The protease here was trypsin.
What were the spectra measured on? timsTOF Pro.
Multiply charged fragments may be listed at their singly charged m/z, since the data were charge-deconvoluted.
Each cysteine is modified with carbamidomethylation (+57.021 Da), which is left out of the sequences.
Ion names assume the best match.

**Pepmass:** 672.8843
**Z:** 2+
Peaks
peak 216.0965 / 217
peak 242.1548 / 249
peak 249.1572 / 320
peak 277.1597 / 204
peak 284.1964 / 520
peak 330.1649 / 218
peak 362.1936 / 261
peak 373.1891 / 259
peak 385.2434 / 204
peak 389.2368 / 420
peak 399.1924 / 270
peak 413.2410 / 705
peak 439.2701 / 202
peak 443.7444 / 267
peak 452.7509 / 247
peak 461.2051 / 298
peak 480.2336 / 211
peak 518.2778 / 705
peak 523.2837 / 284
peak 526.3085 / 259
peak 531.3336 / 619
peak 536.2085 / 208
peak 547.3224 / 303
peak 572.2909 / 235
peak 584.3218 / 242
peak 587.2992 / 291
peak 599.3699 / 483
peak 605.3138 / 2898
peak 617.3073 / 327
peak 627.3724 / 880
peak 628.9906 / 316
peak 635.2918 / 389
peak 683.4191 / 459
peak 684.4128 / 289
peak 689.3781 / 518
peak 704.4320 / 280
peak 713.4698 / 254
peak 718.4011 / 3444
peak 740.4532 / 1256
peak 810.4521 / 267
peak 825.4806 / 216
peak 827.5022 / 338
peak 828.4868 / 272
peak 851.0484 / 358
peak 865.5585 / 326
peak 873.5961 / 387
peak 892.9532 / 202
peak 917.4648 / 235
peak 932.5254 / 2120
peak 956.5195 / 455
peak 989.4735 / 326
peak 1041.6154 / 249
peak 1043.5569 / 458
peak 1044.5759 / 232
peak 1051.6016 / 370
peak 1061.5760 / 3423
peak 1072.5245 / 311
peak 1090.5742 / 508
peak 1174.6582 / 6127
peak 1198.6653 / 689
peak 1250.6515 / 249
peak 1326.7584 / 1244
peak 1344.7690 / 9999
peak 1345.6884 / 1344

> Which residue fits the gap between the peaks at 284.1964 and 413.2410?
Gap 129.0446: glutamate (E), residue mass 129.0426.

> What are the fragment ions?
389.2368 -> y3 +IEK | 518.2778 -> y4 +E | 605.3138 -> y5 +S | 718.4011 -> y6 +I | 932.5254 -> y7 +K(+86.04) | 1061.5760 -> y8 +E | 1174.6582 -> y9 +L | 284.1964 -> b3 +GIL | 413.2410 -> b4 +E | 627.3724 -> b5 +K(+86.04) | 740.4532 -> b6 +I | 827.5022 -> b7 +S | 956.5195 -> b8 +E | 1198.6653 -> b10 +IE | 587.2992 -> y5-H2O | 1043.5569 -> y8-H2O | 810.4521 -> b7-NH3 | 1051.6016 -> b9-H2O | 526.3085 -> b9-H2O++ | 385.2434 -> a4 | 1344.7690 -> prec | 330.1649 -> int ISE

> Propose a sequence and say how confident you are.
GILEK(+86.04)ISEIEK
Posterior probability: 0.90
Alternatives: none

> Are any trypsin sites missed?
Count: 0.

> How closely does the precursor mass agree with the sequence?
Calc. m/z 672.8847, error -0.6 ppm.